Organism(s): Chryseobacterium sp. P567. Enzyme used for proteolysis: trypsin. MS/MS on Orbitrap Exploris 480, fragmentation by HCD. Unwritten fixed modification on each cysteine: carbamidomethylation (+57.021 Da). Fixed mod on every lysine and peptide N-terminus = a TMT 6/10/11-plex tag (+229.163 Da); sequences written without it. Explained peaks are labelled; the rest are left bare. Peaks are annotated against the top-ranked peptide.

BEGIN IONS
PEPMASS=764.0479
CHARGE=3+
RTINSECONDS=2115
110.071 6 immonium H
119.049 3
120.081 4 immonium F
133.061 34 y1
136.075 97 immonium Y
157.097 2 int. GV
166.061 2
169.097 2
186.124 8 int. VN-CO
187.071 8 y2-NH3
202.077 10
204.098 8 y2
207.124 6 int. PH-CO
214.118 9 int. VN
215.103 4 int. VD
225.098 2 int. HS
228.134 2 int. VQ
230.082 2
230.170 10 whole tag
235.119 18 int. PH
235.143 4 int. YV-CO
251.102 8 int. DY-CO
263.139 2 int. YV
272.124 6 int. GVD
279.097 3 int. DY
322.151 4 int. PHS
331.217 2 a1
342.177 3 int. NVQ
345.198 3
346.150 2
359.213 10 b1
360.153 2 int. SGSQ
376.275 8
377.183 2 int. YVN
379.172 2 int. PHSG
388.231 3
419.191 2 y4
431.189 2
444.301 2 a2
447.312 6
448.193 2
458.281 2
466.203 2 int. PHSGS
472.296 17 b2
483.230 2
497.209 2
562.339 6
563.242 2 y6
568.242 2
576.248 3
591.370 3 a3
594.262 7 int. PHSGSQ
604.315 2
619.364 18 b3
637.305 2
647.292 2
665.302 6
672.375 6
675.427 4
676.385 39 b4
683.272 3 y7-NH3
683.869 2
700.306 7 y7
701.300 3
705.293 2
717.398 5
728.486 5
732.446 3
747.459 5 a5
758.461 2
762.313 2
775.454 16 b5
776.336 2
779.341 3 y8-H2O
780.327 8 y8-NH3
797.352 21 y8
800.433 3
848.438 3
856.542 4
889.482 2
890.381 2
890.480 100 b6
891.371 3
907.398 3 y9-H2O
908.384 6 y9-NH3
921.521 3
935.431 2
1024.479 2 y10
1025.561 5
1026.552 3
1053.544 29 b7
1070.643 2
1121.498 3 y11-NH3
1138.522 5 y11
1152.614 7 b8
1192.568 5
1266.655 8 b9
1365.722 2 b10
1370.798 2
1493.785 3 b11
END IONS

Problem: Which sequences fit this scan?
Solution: ELFGVDYVNVQPHSGSQAN
Estimated confidence: high

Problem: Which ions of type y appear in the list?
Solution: y1, y2, y4, y6, y7, y8, y10 and y11.

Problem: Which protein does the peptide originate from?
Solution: Serine hydroxymethyltransferase (glyA, A0AAD0YTT6, Chryseobacterium indologenes), residues 73 to 91.

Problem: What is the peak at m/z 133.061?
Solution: m/z 133.061 corresponds to y1, i.e. the last residue (N), charge 1+.